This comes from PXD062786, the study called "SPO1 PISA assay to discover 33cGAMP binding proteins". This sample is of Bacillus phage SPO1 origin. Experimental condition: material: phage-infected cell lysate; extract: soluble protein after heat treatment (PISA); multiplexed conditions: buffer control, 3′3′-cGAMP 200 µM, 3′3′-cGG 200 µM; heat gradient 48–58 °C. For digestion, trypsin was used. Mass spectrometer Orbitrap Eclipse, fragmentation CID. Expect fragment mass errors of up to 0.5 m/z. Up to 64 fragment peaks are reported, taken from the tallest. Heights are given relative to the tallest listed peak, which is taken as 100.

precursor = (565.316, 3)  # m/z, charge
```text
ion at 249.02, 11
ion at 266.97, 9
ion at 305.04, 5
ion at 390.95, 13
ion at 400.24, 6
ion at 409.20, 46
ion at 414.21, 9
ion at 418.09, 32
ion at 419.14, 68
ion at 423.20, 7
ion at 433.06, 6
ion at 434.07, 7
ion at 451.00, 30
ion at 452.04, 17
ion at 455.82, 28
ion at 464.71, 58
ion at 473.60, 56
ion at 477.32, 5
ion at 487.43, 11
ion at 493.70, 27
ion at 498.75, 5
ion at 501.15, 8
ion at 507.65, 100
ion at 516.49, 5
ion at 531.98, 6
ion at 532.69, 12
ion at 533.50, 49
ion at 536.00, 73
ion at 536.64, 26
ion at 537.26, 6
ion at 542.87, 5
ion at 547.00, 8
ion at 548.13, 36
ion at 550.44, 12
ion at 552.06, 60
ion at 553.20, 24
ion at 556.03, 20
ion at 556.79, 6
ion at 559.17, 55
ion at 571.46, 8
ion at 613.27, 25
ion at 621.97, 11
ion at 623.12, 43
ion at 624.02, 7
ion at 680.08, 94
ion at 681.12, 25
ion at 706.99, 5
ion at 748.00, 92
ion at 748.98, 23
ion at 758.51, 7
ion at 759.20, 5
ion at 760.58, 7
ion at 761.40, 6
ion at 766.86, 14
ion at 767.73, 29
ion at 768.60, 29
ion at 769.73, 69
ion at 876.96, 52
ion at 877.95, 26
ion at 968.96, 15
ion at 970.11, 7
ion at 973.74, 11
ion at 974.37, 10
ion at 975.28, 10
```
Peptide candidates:
* [TMTpro]-QVTDEHGATK[TMTpro] (99%)
PTMs: a TMTpro tag on the N-terminus and a TMTpro tag on K10 | Molecular formula: C60[13C]14H122N16[15N]4O24 | Theoretical neutral mass: 1692.9292 Da | Explained intensity: 49% | Cleavages seen: 7 of 9 | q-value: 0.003 | Precursor neutral mass: 1692.926 Da | Residues the ladder does not order: Q1-V2, T3-D4
Fragment ions:
m/z 409.20: y5²⁺
m/z 434.07: y1-NH3
m/z 451.00: y1
m/z 473.60: y6²⁺
m/z 507.65: b6²⁺
m/z 531.98: b2
m/z 536.00: b7²⁺
m/z 552.06: y2
m/z 553.20: y2 13C
m/z 559.17: precursor-H2O³⁺
m/z 571.46: b8²⁺
m/z 613.27: b9-H2O²⁺
m/z 621.97: b9²⁺ or y9-H2O²⁺
m/z 623.12: y3
m/z 624.02: y3 13C
m/z 680.08: y4
m/z 681.12: y4 13C
m/z 748.00: b4
m/z 748.98: b4 13C